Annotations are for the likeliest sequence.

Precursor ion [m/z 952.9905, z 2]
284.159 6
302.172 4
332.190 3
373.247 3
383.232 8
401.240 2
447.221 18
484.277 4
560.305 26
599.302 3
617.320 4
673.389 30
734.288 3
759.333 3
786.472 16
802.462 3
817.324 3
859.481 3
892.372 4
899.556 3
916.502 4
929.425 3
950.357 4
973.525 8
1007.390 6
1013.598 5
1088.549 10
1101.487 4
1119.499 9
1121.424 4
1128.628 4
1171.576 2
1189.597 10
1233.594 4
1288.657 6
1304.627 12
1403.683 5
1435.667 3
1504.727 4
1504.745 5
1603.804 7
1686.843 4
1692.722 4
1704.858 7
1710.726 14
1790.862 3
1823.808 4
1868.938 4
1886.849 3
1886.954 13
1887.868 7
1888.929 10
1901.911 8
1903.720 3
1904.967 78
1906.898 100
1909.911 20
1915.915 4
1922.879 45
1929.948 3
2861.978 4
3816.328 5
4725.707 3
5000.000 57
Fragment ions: 332.190 (y3 +QGK), 447.221 (y4 +D), 560.305 (y5 +L), 673.389 (y6 +I), 786.472 (y7 +I), 899.556 (y8 +I), 1013.598 (y9 +N), 1128.628 (y10 +D), 1288.657 (y11 +C(cam)), 1403.683 (y12 +D), 1504.727 (y13 +T), 1603.804 (y14 +V), 1704.858 (y15 +T), 302.172 (b3 +LST), 401.240 (b4 +V), 617.320 (b6 +TD), 892.372 (b8 +C(cam)D), 1119.499 (b10 +NI), 1686.843 (y15-18), 284.159 (b3-18), 383.232 (b4-18), 484.277 (b5-18), 599.302 (b6-18), 759.333 (b7-18), 1101.487 (b10-18), 373.247 (a4), 1904.967 (precursor)
Peptide candidates:
- LSTVTDC(cam)DNIIILDQGK (0.99)
Mods: carbamidomethylation on C7
Elemental formula: C80H137N21O30S
Calculated mass: 1903.9561 Da
Precursor mass error: +5.4 ppm
Explained intensity: 40%
Bond coverage: 13 of 16
Residues whose order the peaks leave open: L1-S2, Q15-K17

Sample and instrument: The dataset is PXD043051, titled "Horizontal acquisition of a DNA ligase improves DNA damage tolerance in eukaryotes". This sample is of Adineta vaga origin. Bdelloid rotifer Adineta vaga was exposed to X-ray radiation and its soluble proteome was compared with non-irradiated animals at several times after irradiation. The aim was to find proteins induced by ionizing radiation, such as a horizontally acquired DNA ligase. Experimental condition: material: whole animal soluble protein extract. Protease: trypsin. Spectra from timsTOF Pro.